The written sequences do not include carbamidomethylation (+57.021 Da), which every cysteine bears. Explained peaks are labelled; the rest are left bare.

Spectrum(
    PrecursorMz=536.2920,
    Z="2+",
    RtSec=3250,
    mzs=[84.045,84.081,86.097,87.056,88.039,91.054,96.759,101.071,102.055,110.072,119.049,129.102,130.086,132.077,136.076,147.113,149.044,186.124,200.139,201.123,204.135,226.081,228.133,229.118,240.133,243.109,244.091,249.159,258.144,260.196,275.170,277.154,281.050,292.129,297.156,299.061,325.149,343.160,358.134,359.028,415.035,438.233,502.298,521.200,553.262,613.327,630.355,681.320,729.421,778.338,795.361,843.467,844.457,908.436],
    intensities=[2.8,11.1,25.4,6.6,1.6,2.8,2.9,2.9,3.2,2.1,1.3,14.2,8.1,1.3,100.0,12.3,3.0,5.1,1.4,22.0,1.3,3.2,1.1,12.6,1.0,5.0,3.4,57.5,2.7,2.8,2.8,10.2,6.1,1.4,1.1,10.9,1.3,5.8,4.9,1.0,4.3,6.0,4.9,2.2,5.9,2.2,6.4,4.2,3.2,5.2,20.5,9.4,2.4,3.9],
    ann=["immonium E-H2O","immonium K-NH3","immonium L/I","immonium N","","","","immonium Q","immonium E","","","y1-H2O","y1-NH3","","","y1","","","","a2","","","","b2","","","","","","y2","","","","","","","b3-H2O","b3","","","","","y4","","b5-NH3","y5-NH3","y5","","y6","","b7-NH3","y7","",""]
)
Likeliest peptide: VENVQNQIK
ID confidence: 99%
Elemental formula: C45H78N14O16
Calculated mass: 1070.5720 Da
Precursor mass error: -2.4 ppm
Intensity explained: 41%
Protein match: Delta(24)-sterol reductase (TRIADDRAFT_50623, B3S3T6)
Neutral mass: 1070.569 Da

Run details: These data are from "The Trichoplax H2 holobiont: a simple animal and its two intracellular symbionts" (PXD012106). The sample comes from Trichoplax sp. H2. Recorded for this sample: material: whole animals. Enzyme: trypsin. Spectra were recorded on Q Exactive using HCD fragmentation.